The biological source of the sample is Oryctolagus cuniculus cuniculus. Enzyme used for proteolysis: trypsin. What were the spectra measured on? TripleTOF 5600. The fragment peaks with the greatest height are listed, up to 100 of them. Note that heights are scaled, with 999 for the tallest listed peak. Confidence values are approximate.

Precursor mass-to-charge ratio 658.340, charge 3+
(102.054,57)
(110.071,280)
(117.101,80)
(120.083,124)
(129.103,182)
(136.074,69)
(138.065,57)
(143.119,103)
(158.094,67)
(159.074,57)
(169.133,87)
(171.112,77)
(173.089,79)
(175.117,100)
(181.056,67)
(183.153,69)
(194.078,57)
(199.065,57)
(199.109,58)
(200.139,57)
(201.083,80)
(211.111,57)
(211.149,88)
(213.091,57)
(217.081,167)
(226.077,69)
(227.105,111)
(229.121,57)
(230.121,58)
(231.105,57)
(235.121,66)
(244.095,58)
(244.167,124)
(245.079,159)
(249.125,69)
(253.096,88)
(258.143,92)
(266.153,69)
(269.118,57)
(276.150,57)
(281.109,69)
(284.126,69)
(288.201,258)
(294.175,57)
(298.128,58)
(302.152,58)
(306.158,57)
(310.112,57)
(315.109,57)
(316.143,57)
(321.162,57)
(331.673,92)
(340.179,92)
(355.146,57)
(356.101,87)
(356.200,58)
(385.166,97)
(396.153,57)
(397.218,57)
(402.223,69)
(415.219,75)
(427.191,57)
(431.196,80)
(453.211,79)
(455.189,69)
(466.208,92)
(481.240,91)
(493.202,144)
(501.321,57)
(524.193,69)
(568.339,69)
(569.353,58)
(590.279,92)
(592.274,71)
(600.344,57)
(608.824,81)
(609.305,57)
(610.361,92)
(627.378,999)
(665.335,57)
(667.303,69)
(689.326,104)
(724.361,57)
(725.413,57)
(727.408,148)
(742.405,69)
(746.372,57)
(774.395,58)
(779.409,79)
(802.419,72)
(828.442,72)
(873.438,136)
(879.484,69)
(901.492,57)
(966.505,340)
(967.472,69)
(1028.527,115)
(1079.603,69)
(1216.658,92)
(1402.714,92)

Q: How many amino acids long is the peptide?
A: It contains 17 residues.

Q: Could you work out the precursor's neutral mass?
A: With 1.00728 as the proton mass, (m/z − 1.00728) × 3 = 1971.998 Da.

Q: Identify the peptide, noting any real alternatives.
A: VQDEVSVHLSHDPLELR (near certain)

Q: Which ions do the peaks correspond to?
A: 175.117 = y1, 288.201 = y2, 627.378 = y5, 742.405 = y6, 879.484 = y7, 966.505 = y8, 1079.603 = y9, 1216.658 = y10, 608.824 = y10^2, 873.438 = y15^2, 158.094 = y1-NH3, 610.361 = y5-NH3, 211.111 = b2-NH3, 200.139 = a2, 415.219 = internal EVSV, 453.211 = internal LSHD, 102.054 = Imm-E, 110.071 = Imm-H

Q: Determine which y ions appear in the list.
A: y1, y2, y5, y6, y7, y8, y9, y10 and y15.

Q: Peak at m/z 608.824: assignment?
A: The peak at m/z 608.824 is assigned to y10^2, which represents the last 10 residues (HLSHDPLELR), charge 2+.

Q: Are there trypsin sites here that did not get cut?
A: There are none.

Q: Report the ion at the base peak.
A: m/z 627.378 is identified as y5, representing the last 5 residues (PLELR), charge 1+.